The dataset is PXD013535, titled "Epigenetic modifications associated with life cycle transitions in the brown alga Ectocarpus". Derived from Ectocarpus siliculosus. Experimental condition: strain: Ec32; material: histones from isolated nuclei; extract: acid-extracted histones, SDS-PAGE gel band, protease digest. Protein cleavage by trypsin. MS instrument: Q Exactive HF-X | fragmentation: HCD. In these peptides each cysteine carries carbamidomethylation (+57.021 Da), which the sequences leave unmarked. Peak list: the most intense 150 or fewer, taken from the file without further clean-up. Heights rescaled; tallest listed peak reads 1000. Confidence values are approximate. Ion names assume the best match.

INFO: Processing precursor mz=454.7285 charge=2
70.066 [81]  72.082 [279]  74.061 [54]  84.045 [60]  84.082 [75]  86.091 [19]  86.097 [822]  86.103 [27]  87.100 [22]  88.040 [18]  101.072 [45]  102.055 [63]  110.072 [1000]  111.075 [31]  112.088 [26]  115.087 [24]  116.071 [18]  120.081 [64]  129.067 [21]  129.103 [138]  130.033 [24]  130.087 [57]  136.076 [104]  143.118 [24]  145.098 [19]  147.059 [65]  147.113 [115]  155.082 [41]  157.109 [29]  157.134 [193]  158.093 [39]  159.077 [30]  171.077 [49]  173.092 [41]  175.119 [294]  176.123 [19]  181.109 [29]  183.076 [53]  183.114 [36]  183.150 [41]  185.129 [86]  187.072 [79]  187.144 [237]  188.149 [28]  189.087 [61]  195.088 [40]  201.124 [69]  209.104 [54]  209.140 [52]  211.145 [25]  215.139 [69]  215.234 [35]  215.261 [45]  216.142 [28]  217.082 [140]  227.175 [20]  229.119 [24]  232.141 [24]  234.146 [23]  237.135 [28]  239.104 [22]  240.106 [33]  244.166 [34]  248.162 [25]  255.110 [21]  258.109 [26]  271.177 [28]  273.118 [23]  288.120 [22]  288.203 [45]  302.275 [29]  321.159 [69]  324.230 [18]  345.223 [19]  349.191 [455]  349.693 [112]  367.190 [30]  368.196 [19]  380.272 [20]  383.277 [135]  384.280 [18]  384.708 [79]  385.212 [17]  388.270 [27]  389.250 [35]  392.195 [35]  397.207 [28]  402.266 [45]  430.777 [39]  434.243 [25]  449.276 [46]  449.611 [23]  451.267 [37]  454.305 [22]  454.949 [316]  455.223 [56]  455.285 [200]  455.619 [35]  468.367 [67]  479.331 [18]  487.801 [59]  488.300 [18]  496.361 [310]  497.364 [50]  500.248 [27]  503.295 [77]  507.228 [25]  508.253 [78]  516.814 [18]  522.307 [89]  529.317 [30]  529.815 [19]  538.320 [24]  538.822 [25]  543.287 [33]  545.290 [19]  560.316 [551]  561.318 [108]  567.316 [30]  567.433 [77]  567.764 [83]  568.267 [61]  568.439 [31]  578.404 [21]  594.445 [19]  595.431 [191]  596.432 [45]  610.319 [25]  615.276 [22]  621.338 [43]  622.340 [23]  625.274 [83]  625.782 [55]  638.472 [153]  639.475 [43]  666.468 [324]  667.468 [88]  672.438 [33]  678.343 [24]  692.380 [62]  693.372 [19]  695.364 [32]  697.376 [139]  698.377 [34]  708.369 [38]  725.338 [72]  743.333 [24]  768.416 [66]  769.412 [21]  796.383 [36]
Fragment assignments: 72.082 -> immonium V | 74.061 -> a1 | 86.097 -> immonium L/I | 87.100 -> immonium L/I iso1 | 88.040 -> immonium D | 112.088 -> immonium R-NH3 | 157.109 -> y1-H2O | 158.093 -> y1-NH3 | 175.119 -> y1 | 176.123 -> y1 iso1 | 189.087 -> a2 | 217.082 -> b2 | 288.120 -> b3 | 345.223 -> y3 | 508.253 -> y4 | 621.338 -> y5 | 622.340 -> y5 iso1 | 692.380 -> y6
Peptide call: TDAIM[Dioxidation]VAR
How sure: 0.50
Alternatives: EAGEAYLR - 0.10
Another sequence also explains some of the peaks.